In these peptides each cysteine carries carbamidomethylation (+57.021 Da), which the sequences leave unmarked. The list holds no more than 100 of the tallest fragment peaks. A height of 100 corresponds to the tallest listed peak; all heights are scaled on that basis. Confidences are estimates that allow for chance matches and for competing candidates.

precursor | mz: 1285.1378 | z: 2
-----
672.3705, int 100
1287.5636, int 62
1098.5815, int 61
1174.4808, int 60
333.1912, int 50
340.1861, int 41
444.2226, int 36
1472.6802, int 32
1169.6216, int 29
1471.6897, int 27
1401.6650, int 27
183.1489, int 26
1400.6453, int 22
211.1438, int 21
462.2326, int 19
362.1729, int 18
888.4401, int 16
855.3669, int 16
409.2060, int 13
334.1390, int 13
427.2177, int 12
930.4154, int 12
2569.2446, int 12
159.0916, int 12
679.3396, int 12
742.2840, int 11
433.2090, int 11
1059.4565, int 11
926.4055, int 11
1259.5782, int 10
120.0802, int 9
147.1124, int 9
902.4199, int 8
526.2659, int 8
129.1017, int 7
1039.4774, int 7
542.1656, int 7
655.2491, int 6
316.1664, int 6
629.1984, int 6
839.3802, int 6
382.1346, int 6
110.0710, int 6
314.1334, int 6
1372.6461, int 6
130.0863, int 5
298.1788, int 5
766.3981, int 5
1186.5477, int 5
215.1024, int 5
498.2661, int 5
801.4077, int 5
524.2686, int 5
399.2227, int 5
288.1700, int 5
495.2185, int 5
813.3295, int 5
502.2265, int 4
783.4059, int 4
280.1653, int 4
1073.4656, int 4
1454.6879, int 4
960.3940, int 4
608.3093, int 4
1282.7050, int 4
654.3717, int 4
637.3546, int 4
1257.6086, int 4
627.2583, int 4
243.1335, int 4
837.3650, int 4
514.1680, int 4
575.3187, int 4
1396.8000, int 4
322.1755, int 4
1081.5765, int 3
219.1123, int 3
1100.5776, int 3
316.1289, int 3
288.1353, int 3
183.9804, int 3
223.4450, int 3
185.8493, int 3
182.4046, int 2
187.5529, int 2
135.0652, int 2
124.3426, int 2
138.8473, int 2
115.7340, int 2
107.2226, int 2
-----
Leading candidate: VDFALSCHEDLLAPISEPIEWK, 99%
Modifications: only the fixed ones | Elemental formula: C117H177N27O36S | Monoisotopic mass: 2568.2570 Da | Explained intensity: 76% | Bond coverage: 16 of 21 | Residues whose order the peaks leave open: V1-D2, L5-H8, P14-I15
Identified fragments:
- Imm-H, 110.0710
- Imm-F, 120.0802
- y1-H2O, 129.1017
- y1-NH3, 130.0863
- y1, 147.1124
- Imm-W, 159.0916
- int PI-CO, 183.1489
- int PI, 211.1438
- b2, 215.1024
- int FA, 219.1123
- int IE, 243.1335
- int EW-CO, 288.1353
- int SEP, 314.1334
- int EW, 316.1289
- y2-NH3, 316.1664
- int EPI-H2O, 322.1755
- y2, 333.1912
- int DFA, 334.1390
- int EPI, 340.1861
- b3, 362.1729
- int HED, 382.1346
- int PISE, 427.2177
- b4, 433.2090
- y3-H2O, 444.2226
- y3, 462.2326
- int HEDL, 495.2185
- int SCHE, 514.1680
- int PISEP, 524.2686
- int PIEW, 526.2659
- int CHED, 542.1656
- y4, 575.3187
- int PISEPI, 637.3546
- y5, 672.3705
- y6-H2O, 783.4059
- y6, 801.4077
- y7, 888.4401
- a8, 902.4199
- b8, 930.4154
- b9, 1059.4565
- y9, 1098.5815
- y10, 1169.6216
- b10, 1174.4808
- a11, 1259.5782
- y11, 1282.7050
- b11, 1287.5636
- a12, 1372.6461
- b12, 1400.6453
- b13, 1471.6897
- precursor, 2569.2446

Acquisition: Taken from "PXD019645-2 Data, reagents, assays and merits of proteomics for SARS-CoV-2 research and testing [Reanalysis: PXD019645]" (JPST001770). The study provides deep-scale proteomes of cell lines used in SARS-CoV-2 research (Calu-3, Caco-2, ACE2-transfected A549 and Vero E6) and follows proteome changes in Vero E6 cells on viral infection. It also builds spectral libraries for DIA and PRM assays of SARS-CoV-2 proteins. Proteolytic enzyme: trypsin. The instrument used was Orbitrap Fusion Lumos.